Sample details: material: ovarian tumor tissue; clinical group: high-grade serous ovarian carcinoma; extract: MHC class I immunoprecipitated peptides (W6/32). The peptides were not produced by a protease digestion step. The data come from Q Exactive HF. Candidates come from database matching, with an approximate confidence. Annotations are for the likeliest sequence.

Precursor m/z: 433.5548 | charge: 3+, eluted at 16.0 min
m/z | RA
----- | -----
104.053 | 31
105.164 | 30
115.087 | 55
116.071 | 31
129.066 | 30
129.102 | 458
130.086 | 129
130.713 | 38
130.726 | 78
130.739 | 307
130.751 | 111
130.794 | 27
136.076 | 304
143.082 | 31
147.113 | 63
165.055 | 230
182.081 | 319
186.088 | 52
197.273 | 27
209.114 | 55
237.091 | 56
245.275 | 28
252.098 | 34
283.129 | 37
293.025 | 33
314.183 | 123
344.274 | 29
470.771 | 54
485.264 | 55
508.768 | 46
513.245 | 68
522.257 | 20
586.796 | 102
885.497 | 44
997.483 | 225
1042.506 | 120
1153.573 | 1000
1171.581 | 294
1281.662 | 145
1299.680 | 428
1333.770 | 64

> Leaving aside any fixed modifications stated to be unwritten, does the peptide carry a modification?
No, nothing to report.

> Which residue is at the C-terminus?
Y (tyrosine).

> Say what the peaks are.
y1 +Y (182.081), y2 +T (283.129), b2 +GQ (186.088), b3 +K (314.183), b8 (885.497), b9++ +M (508.768), Imm-M (104.053), Imm-Y (136.076)

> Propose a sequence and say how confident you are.
1) GQKKKNSNMTY (secure, 99%)

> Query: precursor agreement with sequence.
The calculated m/z is 433.5556, so the error is -1.8 ppm.